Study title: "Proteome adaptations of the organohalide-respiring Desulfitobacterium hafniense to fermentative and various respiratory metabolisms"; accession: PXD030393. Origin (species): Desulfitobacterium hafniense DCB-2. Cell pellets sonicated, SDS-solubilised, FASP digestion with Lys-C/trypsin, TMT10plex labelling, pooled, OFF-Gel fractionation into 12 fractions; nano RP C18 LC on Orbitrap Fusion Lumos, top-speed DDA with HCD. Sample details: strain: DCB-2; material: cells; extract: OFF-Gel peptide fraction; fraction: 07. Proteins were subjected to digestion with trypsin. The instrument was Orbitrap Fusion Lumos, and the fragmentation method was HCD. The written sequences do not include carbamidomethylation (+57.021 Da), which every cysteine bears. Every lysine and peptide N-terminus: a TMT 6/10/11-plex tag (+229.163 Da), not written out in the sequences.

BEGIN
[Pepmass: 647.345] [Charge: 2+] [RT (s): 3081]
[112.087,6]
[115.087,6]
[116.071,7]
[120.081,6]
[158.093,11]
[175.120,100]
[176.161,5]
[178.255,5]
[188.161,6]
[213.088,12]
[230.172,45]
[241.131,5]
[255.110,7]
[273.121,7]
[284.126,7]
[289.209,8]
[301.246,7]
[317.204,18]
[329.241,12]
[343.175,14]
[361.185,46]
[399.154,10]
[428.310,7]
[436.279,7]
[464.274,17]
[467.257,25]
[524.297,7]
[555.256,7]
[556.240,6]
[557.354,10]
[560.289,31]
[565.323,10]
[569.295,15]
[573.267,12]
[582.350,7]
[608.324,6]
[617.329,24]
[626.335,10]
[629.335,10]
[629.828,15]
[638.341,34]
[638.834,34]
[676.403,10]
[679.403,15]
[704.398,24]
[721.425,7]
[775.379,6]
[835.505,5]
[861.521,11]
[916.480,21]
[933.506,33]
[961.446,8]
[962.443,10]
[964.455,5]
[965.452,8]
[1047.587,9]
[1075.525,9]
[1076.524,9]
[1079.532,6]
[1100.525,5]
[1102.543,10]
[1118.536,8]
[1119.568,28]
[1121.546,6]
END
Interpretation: SFTRPDADR 98%
Mods: only the fixed ones
Molecular formula: C52[13C]4H89N16[15N]O18
Calculated monoisotopic mass: 1292.6676 Da
Bond coverage: 6 of 8
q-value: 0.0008
Observed mass: 1292.675 Da
Termini: one end was not made by the enzyme
Residues whose order the peaks leave open: P5-D6, A7-D8
Marked peaks:
- immonium R-NH3, 112.087
- immonium F, 120.081
- y_1-NH3, 158.093
- y_1, 175.120
- internal PD, 213.088
- cleaved tag, 230.172
- y_2-NH3, 273.121
- internal PDA, 284.126
- a_1, 289.209
- b_1, 317.204
- y_3-H2O, 343.175
- y_3, 361.185
- internal PDAD, 399.154
- a_2, 436.279
- b_2, 464.274
- b_6 2+, 467.257
- y_5-H2O, 555.256
- y_5-NH3, 556.240
- b_8 2+, 560.289
- b_3, 565.323
- y_5, 573.267
- p-H2O 2+, 638.341
- p-NH3 2+, 638.834
- b_4-NH3, 704.398
- b_4, 721.425
- b_6-NH3, 916.480
- b_6, 933.506
- b_8-NH3, 1102.543
- b_8, 1119.568